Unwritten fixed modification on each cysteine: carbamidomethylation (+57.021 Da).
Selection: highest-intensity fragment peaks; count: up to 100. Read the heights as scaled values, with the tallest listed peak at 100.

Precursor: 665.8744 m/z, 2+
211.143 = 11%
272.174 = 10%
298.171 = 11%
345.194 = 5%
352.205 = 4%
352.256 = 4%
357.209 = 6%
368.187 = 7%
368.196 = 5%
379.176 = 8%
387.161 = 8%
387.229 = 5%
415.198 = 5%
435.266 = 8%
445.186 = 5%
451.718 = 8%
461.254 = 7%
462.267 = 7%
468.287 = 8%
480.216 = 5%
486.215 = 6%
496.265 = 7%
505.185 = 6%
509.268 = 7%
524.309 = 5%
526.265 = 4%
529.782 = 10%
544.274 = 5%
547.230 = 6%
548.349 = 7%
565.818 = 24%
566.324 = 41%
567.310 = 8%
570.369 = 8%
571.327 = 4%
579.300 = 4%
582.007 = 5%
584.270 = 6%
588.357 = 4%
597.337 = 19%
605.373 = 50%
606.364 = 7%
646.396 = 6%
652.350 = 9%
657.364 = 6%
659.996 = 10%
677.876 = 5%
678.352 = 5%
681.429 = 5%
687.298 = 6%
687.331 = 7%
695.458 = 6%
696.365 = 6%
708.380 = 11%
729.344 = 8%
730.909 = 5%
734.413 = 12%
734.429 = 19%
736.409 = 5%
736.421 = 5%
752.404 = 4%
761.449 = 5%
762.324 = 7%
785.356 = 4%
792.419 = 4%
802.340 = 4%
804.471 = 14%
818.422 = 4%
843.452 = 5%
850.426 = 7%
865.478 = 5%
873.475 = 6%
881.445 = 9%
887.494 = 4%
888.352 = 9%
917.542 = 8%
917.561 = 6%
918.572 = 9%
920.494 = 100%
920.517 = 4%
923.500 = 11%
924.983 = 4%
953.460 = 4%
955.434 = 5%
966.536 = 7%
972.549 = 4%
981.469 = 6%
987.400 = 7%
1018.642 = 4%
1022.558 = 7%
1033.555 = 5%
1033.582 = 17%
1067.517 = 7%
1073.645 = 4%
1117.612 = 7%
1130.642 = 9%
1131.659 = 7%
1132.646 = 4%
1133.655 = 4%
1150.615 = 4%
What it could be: {"SLPLWEGIFLR": "very strong"}
Modifications: none
Formula: C65H99N15O15
Error: -7.7 ppm
Matched intensity: 34%
Cleavages seen: 7 of 10
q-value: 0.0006
Cleavage: one end was not made by the enzyme
Peak labels:
298.171,b3
435.266,y3
526.265,int. PLWE
548.349,y4
565.818,y9++
588.357,y5-NH3
597.337,b5
605.373,y5
657.364,prec-NH3++
696.365,int. PLWEGI
708.380,b6-H2O
734.413,y6
920.494,y7
1033.582,y8
1130.642,y9

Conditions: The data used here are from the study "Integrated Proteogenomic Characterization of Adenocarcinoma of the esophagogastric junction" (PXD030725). Organism(s): Homo sapiens. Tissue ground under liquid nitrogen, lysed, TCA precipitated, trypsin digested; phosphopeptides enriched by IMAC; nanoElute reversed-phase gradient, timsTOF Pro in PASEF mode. Sample conditions: material: esophagogastric junction tissue. Proteolysis: trypsin.